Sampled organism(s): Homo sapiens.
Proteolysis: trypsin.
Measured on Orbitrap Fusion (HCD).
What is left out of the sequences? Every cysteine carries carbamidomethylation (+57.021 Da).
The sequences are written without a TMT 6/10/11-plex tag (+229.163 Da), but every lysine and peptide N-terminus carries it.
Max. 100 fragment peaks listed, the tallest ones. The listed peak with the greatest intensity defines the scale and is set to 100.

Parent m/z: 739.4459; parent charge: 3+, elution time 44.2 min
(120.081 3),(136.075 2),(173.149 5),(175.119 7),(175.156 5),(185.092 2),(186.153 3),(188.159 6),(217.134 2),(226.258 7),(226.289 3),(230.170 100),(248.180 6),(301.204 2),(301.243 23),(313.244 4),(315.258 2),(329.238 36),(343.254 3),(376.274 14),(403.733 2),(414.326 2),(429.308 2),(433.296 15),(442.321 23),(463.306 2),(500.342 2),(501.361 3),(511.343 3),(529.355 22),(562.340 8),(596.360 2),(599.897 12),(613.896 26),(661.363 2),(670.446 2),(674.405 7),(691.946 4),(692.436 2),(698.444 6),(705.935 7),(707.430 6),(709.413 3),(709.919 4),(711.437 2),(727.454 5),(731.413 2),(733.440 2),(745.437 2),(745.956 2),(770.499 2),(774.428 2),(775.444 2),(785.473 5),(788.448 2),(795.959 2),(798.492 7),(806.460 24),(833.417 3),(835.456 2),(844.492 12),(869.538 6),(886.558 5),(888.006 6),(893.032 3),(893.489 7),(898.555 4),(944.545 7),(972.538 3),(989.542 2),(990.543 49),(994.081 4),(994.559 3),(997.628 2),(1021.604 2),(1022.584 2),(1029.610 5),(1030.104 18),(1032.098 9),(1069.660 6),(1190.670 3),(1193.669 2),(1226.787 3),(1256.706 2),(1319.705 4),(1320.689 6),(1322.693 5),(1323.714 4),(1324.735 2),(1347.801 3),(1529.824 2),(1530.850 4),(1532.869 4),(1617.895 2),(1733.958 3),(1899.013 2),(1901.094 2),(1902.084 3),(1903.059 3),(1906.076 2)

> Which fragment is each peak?
376.274 → y1
433.296 → y2
562.340 → y3
709.413 → y4
806.460 → y5
403.733 → y5^2+
893.489 → y6
990.543 → y7
1347.801 → y8
674.405 → y8^2+
709.919 → y9^2+
745.437 → y10^2+
795.959 → y11^2+
844.492 → y12^2+
888.006 → y13^2+
944.545 → y14^2+
329.238 → b1
442.321 → b2
529.355 → b3
727.454 → b5
798.492 → b6
869.538 → b7
1226.787 → b8
613.896 → b8^2+
705.935 → b10^2+
788.448 → y5-H2O
972.538 → y7-H2O
511.343 → b3-H2O
745.956 → b11-NH3^2+
301.243 → a1
414.326 → a2
501.361 → a3
770.499 → a6
733.440 → parent-H2O^3+
185.092 → internal SP
500.342 → internal AAK
120.081 → immonium F
230.170 → intact tag

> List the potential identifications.
1) VLSPTAAKPSPFEGK (0.99)

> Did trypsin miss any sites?
The peptide contains none.

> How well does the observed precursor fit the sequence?
The calculated m/z comes out at 739.4468, for an error of -1.2 ppm.

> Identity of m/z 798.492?
For m/z 798.492, the assignment is b6: the first 6 residues (VLSPTA), charge 1+.